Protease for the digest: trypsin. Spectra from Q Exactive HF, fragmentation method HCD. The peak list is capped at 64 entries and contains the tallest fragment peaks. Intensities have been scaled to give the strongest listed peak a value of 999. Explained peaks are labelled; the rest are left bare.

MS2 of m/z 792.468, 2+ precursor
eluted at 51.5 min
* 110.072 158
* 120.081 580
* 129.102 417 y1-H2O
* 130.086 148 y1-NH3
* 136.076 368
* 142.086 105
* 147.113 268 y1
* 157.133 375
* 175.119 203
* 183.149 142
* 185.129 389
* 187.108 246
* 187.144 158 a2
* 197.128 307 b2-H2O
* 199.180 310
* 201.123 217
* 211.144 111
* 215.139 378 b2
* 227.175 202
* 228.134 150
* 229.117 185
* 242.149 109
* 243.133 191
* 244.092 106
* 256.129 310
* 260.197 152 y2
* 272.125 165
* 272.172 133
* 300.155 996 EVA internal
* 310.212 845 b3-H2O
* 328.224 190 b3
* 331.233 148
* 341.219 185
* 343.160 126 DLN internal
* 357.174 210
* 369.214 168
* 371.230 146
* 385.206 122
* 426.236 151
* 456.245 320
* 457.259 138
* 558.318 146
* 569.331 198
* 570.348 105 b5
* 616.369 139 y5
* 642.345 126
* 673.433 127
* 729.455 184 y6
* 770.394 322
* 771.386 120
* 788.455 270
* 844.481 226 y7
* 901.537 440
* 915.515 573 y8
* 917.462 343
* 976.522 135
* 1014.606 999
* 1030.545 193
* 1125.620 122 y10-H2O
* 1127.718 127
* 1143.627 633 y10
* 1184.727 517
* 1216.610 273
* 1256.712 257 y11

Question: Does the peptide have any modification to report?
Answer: None.

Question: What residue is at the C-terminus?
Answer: Lysine, symbol K.

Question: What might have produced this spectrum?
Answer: LTLIEVADLNELLK, 0.99

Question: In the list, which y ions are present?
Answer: y1, y2, y5, y6, y7, y8, y10 and y11.

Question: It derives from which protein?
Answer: Large ribosomal subunit protein bL12m (pdam_00004240, A0A3M6UG73, Pocillopora damicornis), residues 86 to 99.

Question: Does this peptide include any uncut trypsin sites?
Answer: No.

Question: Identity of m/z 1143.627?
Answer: m/z 1143.627 is y10: the last 10 residues (EVADLNELLK), charge 1+.